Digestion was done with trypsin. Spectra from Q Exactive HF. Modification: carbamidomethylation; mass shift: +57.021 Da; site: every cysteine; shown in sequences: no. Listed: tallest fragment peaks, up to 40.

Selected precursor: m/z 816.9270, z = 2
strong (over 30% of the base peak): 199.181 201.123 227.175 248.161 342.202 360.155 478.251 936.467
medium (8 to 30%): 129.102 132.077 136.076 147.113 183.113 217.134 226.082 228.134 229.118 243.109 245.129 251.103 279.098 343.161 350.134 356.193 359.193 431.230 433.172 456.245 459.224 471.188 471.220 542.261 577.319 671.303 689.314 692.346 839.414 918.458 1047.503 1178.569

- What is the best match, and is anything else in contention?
  ILDLNQPFDVTETK (confidence 0.99)

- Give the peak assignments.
  129.102 is y1-H2O | 147.113 is y1 | 183.113 is int(VT-H2O) | 199.181 is a2 | 201.123 is int(VT) | 217.134 is int(PF-CO) | 227.175 is b2 | 228.134 is int(LN) | 229.118 is int(LD) | 243.109 is int(NQ) | 245.129 is int(PF) | 248.161 is y2 | 342.202 is b3 | 343.161 is int(DLN) | 356.193 is int(LNQ) | 359.193 is y3-H2O | 360.155 is int(PFD) | 456.245 is int(LDLN) | 459.224 is int(PFDV) | 471.220 is int(DLNQ) | 478.251 is y4 | 577.319 is y5 | 689.314 is int(PFDVTE) | 692.346 is y6 | 839.414 is y7 | 918.458 is y8-H2O | 936.467 is y8 | 1047.503 is y9-NH3 | 1178.569 is y10

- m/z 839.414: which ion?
  What appears at m/z 839.414 is y7, namely the last 7 residues (FDVTETK), charge 1+.

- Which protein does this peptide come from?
  Small ribosomal subunit protein uS9 (rpsI, P66645), residues 45 to 58.

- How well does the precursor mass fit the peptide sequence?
  Taking 816.9276 as the calculated m/z, the error equals -0.7 ppm.

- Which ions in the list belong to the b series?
  b2 and b3.